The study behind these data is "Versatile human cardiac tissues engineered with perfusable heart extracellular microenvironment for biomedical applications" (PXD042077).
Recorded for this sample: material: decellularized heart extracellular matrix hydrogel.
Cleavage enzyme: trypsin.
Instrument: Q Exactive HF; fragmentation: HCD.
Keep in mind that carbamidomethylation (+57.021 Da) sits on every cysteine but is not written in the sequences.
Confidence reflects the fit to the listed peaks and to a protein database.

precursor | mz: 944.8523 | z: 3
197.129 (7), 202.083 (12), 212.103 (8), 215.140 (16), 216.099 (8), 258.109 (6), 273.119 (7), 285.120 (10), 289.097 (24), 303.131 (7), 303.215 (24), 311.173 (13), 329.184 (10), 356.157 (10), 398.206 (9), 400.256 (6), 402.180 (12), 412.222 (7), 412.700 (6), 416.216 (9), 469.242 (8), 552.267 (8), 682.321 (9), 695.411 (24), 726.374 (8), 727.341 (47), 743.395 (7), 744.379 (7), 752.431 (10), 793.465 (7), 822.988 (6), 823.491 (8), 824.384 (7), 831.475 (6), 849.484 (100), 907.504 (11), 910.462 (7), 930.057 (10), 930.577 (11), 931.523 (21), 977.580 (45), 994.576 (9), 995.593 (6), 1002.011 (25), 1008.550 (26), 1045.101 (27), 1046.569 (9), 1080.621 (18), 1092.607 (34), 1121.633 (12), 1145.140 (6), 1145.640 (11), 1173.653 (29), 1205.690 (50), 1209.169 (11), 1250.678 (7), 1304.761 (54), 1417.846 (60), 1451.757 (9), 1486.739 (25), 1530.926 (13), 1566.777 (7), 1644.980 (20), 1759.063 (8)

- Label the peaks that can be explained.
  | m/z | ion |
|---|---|
| 400.256 | y4+ |
| 695.411 | y7+ |
| 752.431 | y8+ |
| 849.484 | y9+ |
| 977.580 | y10+ |
| 1092.607 | y11+ |
| 1205.690 | y12+ |
| 1304.761 | y13+ |
| 1417.846 | y14+ |
| 1530.926 | y15+ |
| 1644.980 | y16+ |
| 822.988 | y16++ |
| 930.057 | y18++ |
| 994.576 | y19++ |
| 1045.101 | y20++ |
| 1080.621 | y21++ |
| 1145.140 | y22++ |
| 1173.653 | y23++ |
| 1209.169 | y24++ |
| 215.140 | b2+ |
| 329.184 | b3+ |
| 416.216 | b4+ |
| 831.475 | y9-H2O+ |
| 197.129 | b2-H2O+ |
| 311.173 | b3-H2O+ |
| 398.206 | b4-H2O+ |
| 469.242 | b5-H2O+ |
| 202.083 | int. NS |
| 216.099 | int. TN |
| 258.109 | int. AGE |
| 273.119 | int. NSA |
| 285.120 | int. TNS-H2O |
| 303.131 | int. TNS |
| 823.491 | y16++ iso1 |
| 1145.640 | y22++ iso1 |

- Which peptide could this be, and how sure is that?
  LTNSAGEATETLNIIVLDKPGPPTGPVK - firm, 99%